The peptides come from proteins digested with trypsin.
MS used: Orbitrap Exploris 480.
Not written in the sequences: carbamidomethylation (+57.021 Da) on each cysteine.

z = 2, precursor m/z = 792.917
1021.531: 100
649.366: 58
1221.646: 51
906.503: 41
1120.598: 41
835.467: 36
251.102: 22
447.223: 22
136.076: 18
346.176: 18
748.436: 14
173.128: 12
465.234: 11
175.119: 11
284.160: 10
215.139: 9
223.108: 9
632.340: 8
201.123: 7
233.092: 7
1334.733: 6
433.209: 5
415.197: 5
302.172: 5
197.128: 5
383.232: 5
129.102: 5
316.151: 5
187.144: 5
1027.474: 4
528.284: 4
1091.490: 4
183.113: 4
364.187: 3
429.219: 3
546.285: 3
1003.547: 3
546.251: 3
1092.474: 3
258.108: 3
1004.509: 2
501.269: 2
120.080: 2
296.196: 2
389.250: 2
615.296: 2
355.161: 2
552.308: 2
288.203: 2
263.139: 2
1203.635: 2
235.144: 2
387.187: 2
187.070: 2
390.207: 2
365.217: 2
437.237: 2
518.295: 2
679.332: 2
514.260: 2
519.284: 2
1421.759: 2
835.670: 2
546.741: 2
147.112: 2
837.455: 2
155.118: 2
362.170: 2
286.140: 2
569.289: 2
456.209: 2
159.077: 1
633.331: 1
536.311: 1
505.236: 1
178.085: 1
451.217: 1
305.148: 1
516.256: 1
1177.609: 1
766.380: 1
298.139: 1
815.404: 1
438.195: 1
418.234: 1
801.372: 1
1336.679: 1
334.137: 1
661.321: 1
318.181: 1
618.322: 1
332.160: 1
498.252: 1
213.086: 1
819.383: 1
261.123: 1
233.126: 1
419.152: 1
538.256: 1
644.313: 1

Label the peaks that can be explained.
1021.531  y9
649.366  y5
1221.646  y11
906.503  y8
1120.598  y10
835.467  y7
251.102  b2
447.223  b4-H2O
136.076  Y immonium
346.176  b3-H2O
748.436  y6
173.128  int. SI-CO
465.234  b4
175.119  y1
284.160  int. SVP
215.139  int. IT
223.108  a2
632.340  y5-NH3
201.123  int. SI
233.092  b2-H2O
1334.733  y12
302.172  int. SIT
197.128  int. VP
316.151  int. TVD
187.144  int. IT-CO
183.113  int. SI-H2O
364.187  b3
1004.509  y9-NH3
389.250  y3
552.308  y4
288.203  y2
1203.635  y11-H2O
387.187  int. TVDA
187.070  int. DA
437.237  a4
679.332  b6
1421.759  y13
362.170  int. PYT
286.140  int. VDA
159.077  int. AS
298.139  int. TVD-H2O
418.234  y7^2
661.321  b6-H2O
819.383  b8-H2O
261.123  int. PY

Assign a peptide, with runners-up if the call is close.
YSITVDASVPYTIR
P(correct): 0.99

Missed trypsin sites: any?
No missed cleavages.